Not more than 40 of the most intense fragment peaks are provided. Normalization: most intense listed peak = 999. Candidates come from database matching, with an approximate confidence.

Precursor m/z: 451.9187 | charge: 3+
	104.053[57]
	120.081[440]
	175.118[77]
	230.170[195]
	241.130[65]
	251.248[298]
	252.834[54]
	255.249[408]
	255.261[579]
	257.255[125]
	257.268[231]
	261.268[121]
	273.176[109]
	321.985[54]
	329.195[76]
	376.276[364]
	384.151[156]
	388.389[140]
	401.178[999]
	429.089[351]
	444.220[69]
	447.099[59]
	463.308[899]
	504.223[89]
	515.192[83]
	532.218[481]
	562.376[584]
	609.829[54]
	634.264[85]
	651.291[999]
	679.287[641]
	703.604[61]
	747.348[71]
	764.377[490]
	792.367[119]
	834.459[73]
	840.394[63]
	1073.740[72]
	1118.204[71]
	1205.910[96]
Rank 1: REDMFIVSK(+229.16) (confident, 99%)
Modified residues: a TMT 6/10/11-plex tag on K9 | Formula: C57[13C]4H101N14[15N]O17S | Calculated monoisotopic mass: 1352.7325 Da | Bonds covered: 6 of 8 | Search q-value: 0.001 | Neutral mass: 1352.734 Da | Residues the ladder does not order: R1-D3
Ions assigned: immonium M 104.053; immonium F 120.081; whole tag 230.170; y3-NH3^2+ 273.176; y1 376.276; b3-NH3 384.151; b3 401.178; y2 463.308; a4 504.223; b4-NH3 515.192; b4 532.218; y3 562.376; a5 651.291; b5 679.287; a6 764.377; b6 792.367

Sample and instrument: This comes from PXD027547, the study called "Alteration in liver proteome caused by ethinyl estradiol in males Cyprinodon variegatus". The analysed material came from Cyprinodon variegatus. The sample: run type: fraction series; material: liver; sex: male; TMT mix: 5 ethinyl estradiol 100 ng/L pools and 5 solvent control (DMSO) pools; time: 7 days exposure. Enzymatic digestion was performed using trypsin. The peptides were measured on LTQ Orbitrap Elite.